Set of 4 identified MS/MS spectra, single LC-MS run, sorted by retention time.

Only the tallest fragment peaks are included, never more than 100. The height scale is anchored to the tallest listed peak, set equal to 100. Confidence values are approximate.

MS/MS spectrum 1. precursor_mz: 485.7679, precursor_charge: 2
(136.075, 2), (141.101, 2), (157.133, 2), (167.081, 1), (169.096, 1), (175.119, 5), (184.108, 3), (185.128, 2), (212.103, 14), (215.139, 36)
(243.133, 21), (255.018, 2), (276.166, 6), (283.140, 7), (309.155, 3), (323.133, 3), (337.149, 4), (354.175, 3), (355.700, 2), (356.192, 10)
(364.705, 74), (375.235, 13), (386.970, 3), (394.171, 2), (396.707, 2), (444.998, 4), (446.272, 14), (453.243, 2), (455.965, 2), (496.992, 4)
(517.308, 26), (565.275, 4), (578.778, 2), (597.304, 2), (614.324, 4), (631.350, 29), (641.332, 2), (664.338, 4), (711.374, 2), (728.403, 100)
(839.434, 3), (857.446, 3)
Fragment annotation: y(1) = 175.12, y(2) = 276.17, y(3) = 375.24, y(4) = 446.27, y(5) = 517.31, y(6) = 631.35, y(7) = 728.40, y(7)++ = 364.71, y(8) = 857.45, b(2) = 243.13, y(6)-NH3 = 614.32, y(7)-NH3 = 711.37, y(7)-H2O++ = 355.70, y(7)-NH3++ = 356.19, y(8)-H2O = 839.43, a(2) = 215.14, internal PN-CO = 184.11, internal PN = 212.10, internal PNA = 283.14, internal PNAA = 354.18, internal PNAAV = 453.24
Proposed peptide: IEPNAAVTR (99%)
Mods: none; Intensity explained: 88%; Species: Homo sapiens

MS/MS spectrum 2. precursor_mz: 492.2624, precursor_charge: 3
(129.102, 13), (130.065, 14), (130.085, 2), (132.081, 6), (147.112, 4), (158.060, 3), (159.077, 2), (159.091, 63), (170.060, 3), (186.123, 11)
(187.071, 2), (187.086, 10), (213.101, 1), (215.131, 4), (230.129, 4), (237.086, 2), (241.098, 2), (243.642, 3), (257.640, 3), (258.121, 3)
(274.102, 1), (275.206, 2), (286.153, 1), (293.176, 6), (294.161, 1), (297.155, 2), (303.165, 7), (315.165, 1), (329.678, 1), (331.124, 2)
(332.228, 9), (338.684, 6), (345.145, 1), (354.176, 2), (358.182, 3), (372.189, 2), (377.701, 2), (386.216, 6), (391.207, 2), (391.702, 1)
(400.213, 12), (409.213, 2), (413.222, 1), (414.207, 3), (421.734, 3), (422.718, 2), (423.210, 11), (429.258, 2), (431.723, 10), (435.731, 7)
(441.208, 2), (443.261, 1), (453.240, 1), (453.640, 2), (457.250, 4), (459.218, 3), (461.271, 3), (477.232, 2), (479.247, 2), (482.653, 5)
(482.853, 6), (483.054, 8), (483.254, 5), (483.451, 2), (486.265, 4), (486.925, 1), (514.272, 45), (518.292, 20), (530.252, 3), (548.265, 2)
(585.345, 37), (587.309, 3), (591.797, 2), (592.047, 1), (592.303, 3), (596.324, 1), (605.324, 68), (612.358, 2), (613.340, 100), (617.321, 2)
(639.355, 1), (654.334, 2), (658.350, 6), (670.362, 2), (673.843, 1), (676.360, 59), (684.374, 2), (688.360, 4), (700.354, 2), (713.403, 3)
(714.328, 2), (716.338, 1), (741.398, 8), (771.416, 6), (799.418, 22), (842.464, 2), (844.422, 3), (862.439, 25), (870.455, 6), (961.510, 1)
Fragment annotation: y(1) = 147.11, y(2) = 275.21, y(3) = 332.23, y(4) = 461.27, y(5) = 518.29, y(6) = 605.32, y(6)++ = 303.17, y(7) = 676.36, y(7)++ = 338.68, y(8) = 862.44, y(8)++ = 431.72, y(9) = 961.51, b(3) = 358.18, b(4) = 457.25, b(5) = 514.27, b(5)++ = 257.64, b(6) = 613.34, b(7) = 799.42, b(7)++ = 400.21, b(8) = 870.46, b(8)++ = 435.73, b(9)++ = 479.25, y(1)-H2O = 129.10, y(1)-NH3 = 130.09, y(4)-H2O = 443.26, y(6)-H2O = 587.31, y(6)-H2O++ = 294.16, y(7)-H2O = 658.35, y(7)-H2O++ = 329.68, y(8)-H2O = 844.42, y(8)-H2O++ = 422.72, y(8)-NH3++ = 423.21, b(7)-H2O++ = 391.21, b(7)-NH3++ = 391.70, a(4) = 429.26, a(6) = 585.35, a(8) = 842.46, internal AS = 159.08, internal GK = 186.12, internal GE = 187.07, internal WA-CO = 230.13, internal WA = 258.12, internal SGE = 274.10, internal VW = 286.15, internal EGK-H2O = 297.16, internal EGK = 315.17, internal SGEG = 331.12, internal GEGK = 372.19, W immonium = 159.09
Proposed peptide: SRNVGVWASGEGKK (99%)
Mods: none; Intensity explained: 78%; Species: Homo sapiens

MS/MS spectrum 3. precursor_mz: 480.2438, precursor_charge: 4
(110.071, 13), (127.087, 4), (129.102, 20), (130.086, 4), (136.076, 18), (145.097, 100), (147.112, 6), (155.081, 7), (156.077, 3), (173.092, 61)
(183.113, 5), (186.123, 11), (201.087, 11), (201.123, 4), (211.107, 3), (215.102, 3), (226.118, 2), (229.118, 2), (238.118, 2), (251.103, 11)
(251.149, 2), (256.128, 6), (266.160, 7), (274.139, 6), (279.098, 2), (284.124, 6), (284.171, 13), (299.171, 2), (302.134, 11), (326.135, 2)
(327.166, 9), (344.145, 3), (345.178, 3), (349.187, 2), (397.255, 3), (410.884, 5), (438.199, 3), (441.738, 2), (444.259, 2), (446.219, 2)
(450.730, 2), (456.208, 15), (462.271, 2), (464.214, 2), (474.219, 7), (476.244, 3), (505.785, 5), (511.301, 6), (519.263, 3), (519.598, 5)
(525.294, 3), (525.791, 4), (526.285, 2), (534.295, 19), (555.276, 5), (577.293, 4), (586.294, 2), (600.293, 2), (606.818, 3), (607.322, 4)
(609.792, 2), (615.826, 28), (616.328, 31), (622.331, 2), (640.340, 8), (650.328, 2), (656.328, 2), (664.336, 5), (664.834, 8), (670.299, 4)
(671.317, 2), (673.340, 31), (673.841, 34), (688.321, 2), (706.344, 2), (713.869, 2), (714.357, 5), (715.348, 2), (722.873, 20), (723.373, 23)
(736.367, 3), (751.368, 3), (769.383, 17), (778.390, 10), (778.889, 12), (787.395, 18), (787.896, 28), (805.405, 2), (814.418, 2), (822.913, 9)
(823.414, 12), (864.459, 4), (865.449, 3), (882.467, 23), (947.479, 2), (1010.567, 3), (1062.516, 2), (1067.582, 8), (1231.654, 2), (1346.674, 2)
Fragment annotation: y(1) = 147.11, y(2) = 284.17, y(3) = 397.26, y(4) = 511.30, y(5) = 640.34, y(6) = 769.38, y(7) = 882.47, y(7)++ = 441.74, y(8) = 1010.57, y(8)++ = 505.79, y(9) = 1067.58, y(9)++ = 534.30, y(10)++ = 615.83, y(10)+++ = 410.88, y(11)++ = 673.34, y(12)++ = 722.87, y(13)++ = 787.40, y(14)++ = 822.91, b(2) = 173.09, b(3) = 274.14, b(4) = 345.18, b(5) = 474.22, y(1)-H2O = 129.10, y(1)-NH3 = 130.09, y(2)-H2O = 266.16, y(5)-H2O = 622.33, y(6)-H2O = 751.37, y(7)-H2O = 864.46, y(9)-H2O++ = 525.29, y(10)-H2O++ = 606.82, y(11)-H2O++ = 664.34, y(12)-H2O++ = 713.87, y(12)-NH3++ = 714.36, y(13)-H2O++ = 778.39, y(13)-NH3++ = 778.89, b(2)-H2O = 155.08, b(3)-H2O = 256.13, b(4)-H2O = 327.17, b(5)-H2O = 456.21, b(6)-H2O = 555.28, b(7)-H2O = 670.30, a(2) = 145.10, internal GK = 186.12, internal AE = 201.09, internal EV-CO = 201.12, internal EV-H2O = 211.11, internal VD = 215.10, internal EV = 229.12, internal DY-CO = 251.10, internal LH = 251.15, internal DY = 279.10, internal TAE-H2O = 284.12, internal TAE = 302.13, internal EVD-H2O = 326.14, internal EVD = 344.15, internal YGK = 349.19, internal YGKL = 462.27, internal DYGK = 464.21, H immonium = 110.07, Y immonium = 136.08, y(10)-H2O++ M+1 = 607.32, y(10)++ M+1 = 616.33, y(11)++ M+1 = 673.84, y(12)++ M+1 = 723.37, y(13)++ M+1 = 787.90, y(14)++ M+1 = 823.41
Proposed peptide: TATAEVDYGKLEENLHK (99%)
Mods: none; Intensity explained: 89%; Species: Homo sapiens

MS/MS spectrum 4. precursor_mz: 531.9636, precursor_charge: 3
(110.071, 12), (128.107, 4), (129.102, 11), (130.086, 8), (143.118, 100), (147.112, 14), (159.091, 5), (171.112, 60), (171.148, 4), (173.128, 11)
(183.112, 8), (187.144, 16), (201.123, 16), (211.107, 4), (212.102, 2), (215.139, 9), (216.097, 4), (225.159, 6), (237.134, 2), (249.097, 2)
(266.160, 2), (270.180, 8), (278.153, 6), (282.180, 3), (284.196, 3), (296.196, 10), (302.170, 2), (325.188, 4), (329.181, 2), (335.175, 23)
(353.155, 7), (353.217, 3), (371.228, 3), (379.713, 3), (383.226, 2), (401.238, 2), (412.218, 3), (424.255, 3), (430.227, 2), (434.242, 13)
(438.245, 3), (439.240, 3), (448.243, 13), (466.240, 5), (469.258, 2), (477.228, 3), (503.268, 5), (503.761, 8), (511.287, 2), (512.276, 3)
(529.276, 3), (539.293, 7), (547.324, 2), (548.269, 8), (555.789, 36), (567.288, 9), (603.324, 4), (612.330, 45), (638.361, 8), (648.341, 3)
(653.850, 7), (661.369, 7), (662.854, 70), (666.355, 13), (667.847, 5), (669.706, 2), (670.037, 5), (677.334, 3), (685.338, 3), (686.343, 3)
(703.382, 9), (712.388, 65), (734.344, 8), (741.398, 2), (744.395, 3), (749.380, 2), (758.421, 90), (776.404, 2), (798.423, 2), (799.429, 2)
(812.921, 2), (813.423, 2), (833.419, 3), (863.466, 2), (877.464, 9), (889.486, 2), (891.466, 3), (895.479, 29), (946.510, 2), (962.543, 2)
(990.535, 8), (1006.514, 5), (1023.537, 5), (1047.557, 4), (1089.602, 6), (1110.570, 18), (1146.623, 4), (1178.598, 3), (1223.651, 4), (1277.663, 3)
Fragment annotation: y(1) = 147.11, y(2) = 278.15, y(3) = 335.18, y(4) = 434.24, y(5) = 547.32, y(6) = 661.37, y(7) = 758.42, y(7)++ = 379.71, y(8) = 895.48, y(8)++ = 448.24, y(9) = 1023.54, y(9)++ = 512.28, y(10) = 1110.57, y(10)++ = 555.79, y(11) = 1223.65, y(11)++ = 612.33, y(12)++ = 662.85, y(13)++ = 712.39, b(2) = 171.11, b(3) = 270.18, b(4) = 371.23, b(10) = 1047.56, y(1)-H2O = 129.10, y(1)-NH3 = 130.09, y(7)-NH3 = 741.40, y(9)-NH3 = 1006.51, y(9)-NH3++ = 503.76, y(11)-H2O++ = 603.32, y(12)-H2O++ = 653.85, y(13)-H2O++ = 703.38, b(4)-H2O = 353.22, a(2) = 143.12, internal VT-CO = 173.13, internal VT-H2O = 183.11, internal TL-CO = 187.14, internal VT = 201.12, internal PN = 212.10, internal TL = 215.14, internal SQ = 216.10, internal TLS = 302.17, internal PNI = 325.19, internal LSQ = 329.18, internal SQH = 353.16, internal VTLS = 401.24, internal PNIV = 424.26, internal TLSQ = 430.23, internal LSQH = 466.24, H immonium = 110.07
Proposed peptide: AVVTLSQHPNIVGMK (99%)
Mods: none; Intensity explained: 79%; Species: Homo sapiens

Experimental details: The sample is from Homo sapiens. Fragmentation method: HCD.